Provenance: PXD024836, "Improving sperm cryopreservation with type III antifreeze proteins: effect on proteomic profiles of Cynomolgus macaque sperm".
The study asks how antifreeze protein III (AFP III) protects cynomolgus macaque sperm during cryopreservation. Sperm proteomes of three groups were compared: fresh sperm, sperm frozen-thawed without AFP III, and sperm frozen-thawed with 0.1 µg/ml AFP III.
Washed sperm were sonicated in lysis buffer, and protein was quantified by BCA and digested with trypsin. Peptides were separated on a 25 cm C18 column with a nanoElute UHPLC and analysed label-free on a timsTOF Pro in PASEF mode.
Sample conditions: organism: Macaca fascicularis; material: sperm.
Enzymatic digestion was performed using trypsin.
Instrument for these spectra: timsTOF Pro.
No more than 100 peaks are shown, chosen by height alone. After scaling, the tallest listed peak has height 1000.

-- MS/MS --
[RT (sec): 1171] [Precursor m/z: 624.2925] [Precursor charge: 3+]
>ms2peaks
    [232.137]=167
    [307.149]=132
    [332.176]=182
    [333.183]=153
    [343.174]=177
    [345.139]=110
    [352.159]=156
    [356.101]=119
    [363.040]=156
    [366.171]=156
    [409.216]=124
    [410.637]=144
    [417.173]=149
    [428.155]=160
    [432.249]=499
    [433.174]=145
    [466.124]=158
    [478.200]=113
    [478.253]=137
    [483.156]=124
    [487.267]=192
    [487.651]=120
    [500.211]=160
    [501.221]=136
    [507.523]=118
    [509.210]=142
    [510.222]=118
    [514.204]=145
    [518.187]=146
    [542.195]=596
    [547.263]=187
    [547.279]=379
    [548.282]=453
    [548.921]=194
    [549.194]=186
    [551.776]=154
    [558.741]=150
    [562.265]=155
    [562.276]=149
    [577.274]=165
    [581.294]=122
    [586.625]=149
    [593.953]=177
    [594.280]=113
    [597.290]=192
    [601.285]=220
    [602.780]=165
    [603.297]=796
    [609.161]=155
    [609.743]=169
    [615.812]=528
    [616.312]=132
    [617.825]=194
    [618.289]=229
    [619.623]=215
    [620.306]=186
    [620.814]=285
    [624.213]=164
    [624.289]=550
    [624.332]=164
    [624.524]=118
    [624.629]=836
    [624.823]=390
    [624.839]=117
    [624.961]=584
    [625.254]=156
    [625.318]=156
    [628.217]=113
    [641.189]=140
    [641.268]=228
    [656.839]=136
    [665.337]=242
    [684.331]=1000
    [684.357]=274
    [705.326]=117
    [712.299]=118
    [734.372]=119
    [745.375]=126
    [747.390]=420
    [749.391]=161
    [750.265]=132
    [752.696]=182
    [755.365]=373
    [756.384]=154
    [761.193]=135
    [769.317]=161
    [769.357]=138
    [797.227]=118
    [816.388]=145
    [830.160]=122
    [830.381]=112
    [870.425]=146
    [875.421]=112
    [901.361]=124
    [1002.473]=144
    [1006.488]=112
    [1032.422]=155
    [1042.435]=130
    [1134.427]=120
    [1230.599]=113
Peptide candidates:
1. DAM(ox)AHVAGFTVAHDVSAR | 99%
Mods: oxidation on M3
Calculated mass: 1869.8792 Da
Precursor error: -12.6 ppm
Backbone bonds with an ion: 10 of 17
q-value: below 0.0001
Observed mass: 1869.856 Da
Specificity: one end was not made by the enzyme
Assignments: 432.249 [y4]; 547.279 [y5]; 684.331 [y6]; 755.365 [y7]; 478.253 [y9++]; 551.776 [y10++]; 1230.599 [y12]; 615.812 [y12++]; 665.337 [y13++]; 542.195 [b5]; 641.268 [b6]; 712.299 [b7]; 769.317 [b8]; 509.210 [b10++]; 558.741 [b11++]; 594.280 [b12++]; 478.200 [b5-CH4SO]; 500.211 [b10-H2O++]; 514.204 [a5]; 618.289 [precursor-H2O+++]; 624.289 [precursor+++]; 409.216 [int TVAH]; 616.312 [y12++ isotope]; 624.629 [precursor+++ isotope]; 624.961 [precursor+++ 2nd isotope]